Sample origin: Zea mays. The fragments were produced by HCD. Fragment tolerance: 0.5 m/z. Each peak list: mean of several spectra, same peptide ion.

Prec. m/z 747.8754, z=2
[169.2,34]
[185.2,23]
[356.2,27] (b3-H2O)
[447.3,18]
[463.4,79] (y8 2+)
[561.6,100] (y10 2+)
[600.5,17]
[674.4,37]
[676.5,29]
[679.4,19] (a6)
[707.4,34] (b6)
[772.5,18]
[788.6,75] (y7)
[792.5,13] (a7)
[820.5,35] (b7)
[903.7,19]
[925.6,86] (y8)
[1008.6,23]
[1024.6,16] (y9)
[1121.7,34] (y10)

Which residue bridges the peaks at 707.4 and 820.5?
The residue matching the gap of 113.1 is leucine or isoleucine (L/I), residue mass 113.1.

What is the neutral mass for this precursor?
The expression (m/z − 1.00728) × 2 evaluates to 1493.736 Da.

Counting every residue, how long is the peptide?
Number of residues: 13.

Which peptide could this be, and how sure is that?
EEDPVHIIQASEK
Reliability: 0.99

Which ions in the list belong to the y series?
y7, y8, y9 and y10.

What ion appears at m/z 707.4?
Peak at m/z 707.4, assigned b6: the first 6 residues (EEDPVH), charge 1+.